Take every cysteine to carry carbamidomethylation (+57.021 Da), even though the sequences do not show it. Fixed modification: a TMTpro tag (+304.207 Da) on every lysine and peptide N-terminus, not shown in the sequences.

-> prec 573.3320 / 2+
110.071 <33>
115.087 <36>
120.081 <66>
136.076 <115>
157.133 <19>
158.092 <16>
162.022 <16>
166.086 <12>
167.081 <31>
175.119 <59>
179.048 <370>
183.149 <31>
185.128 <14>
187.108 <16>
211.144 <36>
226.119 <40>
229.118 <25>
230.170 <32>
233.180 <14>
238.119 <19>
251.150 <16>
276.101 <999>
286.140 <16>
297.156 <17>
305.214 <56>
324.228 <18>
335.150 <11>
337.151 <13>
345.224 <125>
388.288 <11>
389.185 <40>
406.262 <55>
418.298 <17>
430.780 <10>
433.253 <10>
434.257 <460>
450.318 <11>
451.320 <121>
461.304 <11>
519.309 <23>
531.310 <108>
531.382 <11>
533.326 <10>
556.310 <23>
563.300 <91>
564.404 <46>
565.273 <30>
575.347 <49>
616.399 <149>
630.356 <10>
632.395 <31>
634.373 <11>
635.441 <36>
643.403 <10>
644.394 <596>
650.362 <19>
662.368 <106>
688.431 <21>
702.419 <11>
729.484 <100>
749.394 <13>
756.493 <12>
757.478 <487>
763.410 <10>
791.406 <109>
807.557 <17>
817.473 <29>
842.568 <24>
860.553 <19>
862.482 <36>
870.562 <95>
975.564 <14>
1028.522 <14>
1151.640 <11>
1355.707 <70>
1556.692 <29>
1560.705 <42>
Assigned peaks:
179.048: y1 +C
276.101: y2 +P
389.185: y3 +L
434.257: b1 +E
531.310: b2 +P
644.394: b3 +I
757.478: b4 +I
870.562: b5 +L
406.262: a1
616.399: a3
729.484: a4
842.568: a5
183.149: PI-CO internal
211.144: PI internal
324.228: PII internal
305.214: whole tag
Suggested sequence: EPIILPC (tentative) or EPLLLPC (tentative)

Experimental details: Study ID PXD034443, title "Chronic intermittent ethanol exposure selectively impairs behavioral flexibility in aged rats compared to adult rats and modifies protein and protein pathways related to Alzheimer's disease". Source organism: Rattus norvegicus. Conditions of this sample: material: hippocampus; time: young adult (8 weeks old at start); tmt mix: ethanol gavage and water gavage rats; fraction: 23. The protease here was trypsin. Measured on Q Exactive HF.